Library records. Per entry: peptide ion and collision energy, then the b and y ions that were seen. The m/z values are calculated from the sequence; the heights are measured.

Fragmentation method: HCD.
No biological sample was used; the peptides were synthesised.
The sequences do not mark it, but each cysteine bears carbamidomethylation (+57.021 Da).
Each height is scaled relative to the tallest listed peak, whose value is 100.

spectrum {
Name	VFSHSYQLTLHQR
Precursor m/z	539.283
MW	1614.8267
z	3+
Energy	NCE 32
No.;Ion m/z;intensity;annotation
1;175.119;18;y1
2;220.622;28;y3²⁺
3;247.144;26;b2
4;277.164;15;y4²⁺
5;303.178;30;y2
6;327.688;16;y5²⁺
7;334.176;3;b3
8;384.230;8;y6²⁺
9;425.198;10;b7²⁺
10;440.236;93;y3
11;448.259;4;y7²⁺
12;471.235;5;b4
13;481.740;2;b8²⁺
14;529.791;8;y8²⁺
15;532.264;6;b9²⁺
16;553.320;77;y4
17;558.267;8;b5
18;573.307;38;y9²⁺
19;641.836;48;y10²⁺
20;654.368;100;y5
21;685.352;79;y11²⁺
22;721.330;10;b6
23;758.886;36;y12²⁺
24;767.452;46;y6
25;849.389;33;b7
26;895.511;18;y7
27;962.473;10;b8
28;1058.574;20;y8
29;1063.521;3;b9
30;1145.606;33;y9
31;1176.605;2;b10
}

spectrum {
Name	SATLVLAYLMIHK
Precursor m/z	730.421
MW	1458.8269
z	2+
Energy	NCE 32
No.;Ion m/z;intensity;annotation
1;147.113;16;y1
2;159.076;12;b2
3;260.124;47;b3
4;284.172;47;y2
5;373.208;40;b4
6;397.256;18;y3
7;472.277;25;b5
8;494.786;3;y8²⁺
9;528.296;19;y4
10;544.320;4;y9²⁺
11;585.361;5;b6
12;600.862;3;y10²⁺
13;641.380;17;y5
14;651.386;4;y11²⁺
15;656.398;4;b7
16;804.444;41;y6
17;819.461;3;b8
18;875.481;68;y7
19;932.545;2;b9
20;988.565;100;y8
21;1087.633;44;y9
22;1200.717;11;y10
23;1301.765;3;y11
24;1313.729;1;b12
}

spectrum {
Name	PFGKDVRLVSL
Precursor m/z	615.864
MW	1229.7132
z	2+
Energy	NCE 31
No.;Ion m/z;intensity;annotation
1;132.102;13;y1
2;219.134;21;y2
3;245.128;25;b2
4;302.150;7;b3
5;493.803;6;y9²⁺
6;506.801;27;b9²⁺
7;545.272;8;b5
8;550.317;16;b10²⁺
9;567.338;38;y10²⁺
10;587.388;5;y5
11;686.456;35;y6
12;801.483;31;y7
13;929.578;11;y8
14;986.599;100;y9
15;1012.594;10;b9
16;1133.668;34;y10
}

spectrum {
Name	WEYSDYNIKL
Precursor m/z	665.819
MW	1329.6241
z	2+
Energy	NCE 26
No.;Ion m/z;intensity;annotation
1;132.102;2;y1
2;260.197;23;y2
3;316.129;52;b2
4;373.281;3;y3
5;479.193;5;b3
6;487.324;5;y4
7;508.258;1;y8²⁺
8;650.387;10;y5
9;681.251;2;b5
10;765.414;8;y6
11;844.315;1;b6
12;852.446;30;y7
13;958.358;2;b7
14;1015.509;100;y8
15;1071.442;6;b8
16;1144.552;27;y9
}

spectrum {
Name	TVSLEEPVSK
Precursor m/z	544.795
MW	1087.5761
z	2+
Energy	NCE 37
No.;Ion m/z;intensity;annotation
1;147.113;4;y1
2;201.123;51;b2
3;234.145;32;y2
4;288.155;7;b3
5;333.213;5;y3
6;430.266;100;y4
7;559.309;13;y5
8;688.351;22;y6
9;801.435;9;y7
10;888.467;66;y8
}

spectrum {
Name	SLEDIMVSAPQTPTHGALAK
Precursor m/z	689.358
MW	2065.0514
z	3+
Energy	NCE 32
No.;Ion m/z;intensity;annotation
1;147.113;9;y1
2;201.123;58;b2
3;218.150;9;y2
4;330.166;15;b3
5;331.234;4;y3
6;397.730;3;y8²⁺
7;402.271;2;y4
8;445.193;44;b4
9;448.253;3;y9²⁺
10;459.293;9;y5
11;512.283;5;y10²⁺
12;558.277;12;b5
13;560.809;100;y11²⁺
14;596.328;22;y12²⁺
15;639.844;15;y13²⁺
16;697.399;4;y7
17;754.898;12;y15²⁺
18;794.452;52;y8
19;868.954;1;y17²⁺
20;895.500;29;y9
21;933.475;2;y18²⁺
22;946.455;1;b9
23;1023.558;6;y10
24;1120.611;64;y11
25;1191.648;6;y12
26;1278.680;19;y13
27;1377.749;3;y14
}

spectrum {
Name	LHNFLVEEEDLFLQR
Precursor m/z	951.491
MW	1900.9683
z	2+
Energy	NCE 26
No.;Ion m/z;intensity;annotation
1;175.119;8;y1
2;251.150;100;b2
3;303.178;8;y2
4;365.193;34;b3
5;416.262;12;y3
6;512.262;36;b4
7;563.330;12;y4
8;625.346;36;b5
9;676.414;20;y5
10;724.414;33;b6
11;791.441;10;y6
12;853.457;11;b7
13;894.949;30;y14²⁺
14;920.484;13;y7
15;982.499;5;b8
16;1049.526;22;y8
17;1111.542;3;b9
18;1178.569;57;y9
19;1226.569;6;b10
20;1277.637;54;y10
21;1339.653;4;b11
22;1390.721;34;y11
23;1486.721;4;b12
24;1537.790;21;y12
25;1599.805;2;b13
26;1651.833;52;y13
27;1727.864;2;b14
}

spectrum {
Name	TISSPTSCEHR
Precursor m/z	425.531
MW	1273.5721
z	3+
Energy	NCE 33
No.;Ion m/z;intensity;annotation
1;175.119;29;y1
2;215.139;18;b2
3;301.129;2;y4²⁺
4;302.171;1;b3
5;312.178;21;y2
6;344.645;5;y5²⁺
7;395.169;10;y6²⁺
8;441.220;7;y3
9;443.695;100;y7²⁺
10;487.211;10;y8²⁺
11;530.727;4;y9²⁺
12;601.251;14;y4
13;688.283;47;y5
14;789.331;39;y6
15;886.384;27;y7
}

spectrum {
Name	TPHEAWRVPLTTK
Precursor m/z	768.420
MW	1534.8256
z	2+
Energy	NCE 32
No.;Ion m/z;intensity;annotation
1;147.113;13;y1
2;199.108;6;b2
3;248.160;20;y2
4;336.167;10;b3
5;349.208;18;y3
6;462.292;2;y4
7;465.209;6;b4
8;489.251;1;b8²⁺
9;536.246;3;b5
10;536.319;1;y9²⁺
11;537.778;2;b9²⁺
12;559.345;22;y5
13;594.320;3;b10²⁺
14;600.840;2;y10²⁺
15;644.844;3;b11²⁺
16;658.413;5;y6
17;669.370;100;y11²⁺
18;695.367;2;b12²⁺
19;717.896;17;y12²⁺
20;814.515;7;y7
21;878.427;6;b7
22;977.495;7;b8
23;1000.594;12;y8
24;1071.631;27;y9
25;1187.632;5;b10
26;1200.674;25;y10
27;1288.680;3;b11
28;1337.732;11;y11
}

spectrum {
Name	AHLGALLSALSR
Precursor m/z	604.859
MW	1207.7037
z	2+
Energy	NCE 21
No.;Ion m/z;intensity;annotation
1;175.119;3;y1
2;209.103;95;b2
3;262.151;5;y2
4;322.187;73;b3
5;375.235;3;y3
6;379.209;8;b4
7;446.272;6;y4
8;450.246;16;b5
9;533.304;27;y5
10;563.330;22;b6
11;569.341;25;y11²⁺
12;646.388;28;y6
13;676.414;22;b7
14;759.472;24;y7
15;763.446;6;b8
16;830.509;10;y8
17;834.483;3;b9
18;887.531;85;y9
19;947.567;5;b10
20;1000.615;100;y10
21;1034.599;2;b11
}